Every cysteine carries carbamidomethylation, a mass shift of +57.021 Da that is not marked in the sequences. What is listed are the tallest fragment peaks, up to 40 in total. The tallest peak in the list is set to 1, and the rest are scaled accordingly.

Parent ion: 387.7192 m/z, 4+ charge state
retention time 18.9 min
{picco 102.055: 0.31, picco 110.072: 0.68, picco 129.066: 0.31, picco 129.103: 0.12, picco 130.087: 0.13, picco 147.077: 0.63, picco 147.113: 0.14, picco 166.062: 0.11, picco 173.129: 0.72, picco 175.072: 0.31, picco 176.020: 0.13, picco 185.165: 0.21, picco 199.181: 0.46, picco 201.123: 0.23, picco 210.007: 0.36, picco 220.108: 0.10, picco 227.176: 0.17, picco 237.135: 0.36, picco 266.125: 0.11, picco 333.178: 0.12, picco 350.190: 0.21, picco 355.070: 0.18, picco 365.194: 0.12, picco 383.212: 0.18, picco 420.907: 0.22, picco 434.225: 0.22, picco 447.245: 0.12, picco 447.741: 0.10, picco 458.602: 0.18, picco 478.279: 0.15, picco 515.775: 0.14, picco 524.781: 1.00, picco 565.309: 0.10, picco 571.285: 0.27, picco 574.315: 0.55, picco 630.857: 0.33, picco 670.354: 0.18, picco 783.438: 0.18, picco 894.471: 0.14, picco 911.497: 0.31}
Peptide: SSLIVHQIVHTGEK
Conf.: confident
Other possibilities: none
Modifications: none
Molecular formula: C68H114N20O21
Calculated mass: 1546.8467 Da
Organism: Homo sapiens
Neutral mass: 1546.848 Da
Order taken from the database: G12-E13
Peak annotations:
| m/z | ion |
|---|---|
| 147.11 | y1 |
| 333.18 | y3 |
| 434.23 | y4 |
| 571.29 | y5 |
| 670.35 | y6 |
| 783.44 | y7 |
| 911.50 | y8 |
| 524.78 | y9++ |
| 350.19 | y9+++ |
| 574.32 | y10++ |
| 630.86 | y11++ |
| 420.91 | y11+++ |
| 458.60 | y12+++ |
| 175.07 | b2 |
| 383.21 | b7++ |
| 129.10 | y1-H2O |
| 130.09 | y1-NH3 |
| 894.47 | y8-NH3 |
| 447.25 | y8-H2O++ |
| 447.74 | y8-NH3++ |
| 515.78 | y9-H2O++ |
| 565.31 | y10-H2O++ |
| 147.08 | a2 |
| 173.13 | internal-SL-CO |
| 199.18 | internal-LI-CO |
| 201.12 | internal-SL |
| 227.18 | internal-LI |
| 237.14 | internal-VH |
| 266.13 | internal-HQ |
| 365.19 | internal-VHQ |
| 478.28 | internal-IVHQ |
| 102.06 | imm. E |
| 110.07 | imm. H |

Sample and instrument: The specimen is from Homo sapiens. Digestion of the proteins employed trypsin. Method used for fragmentation: HCD.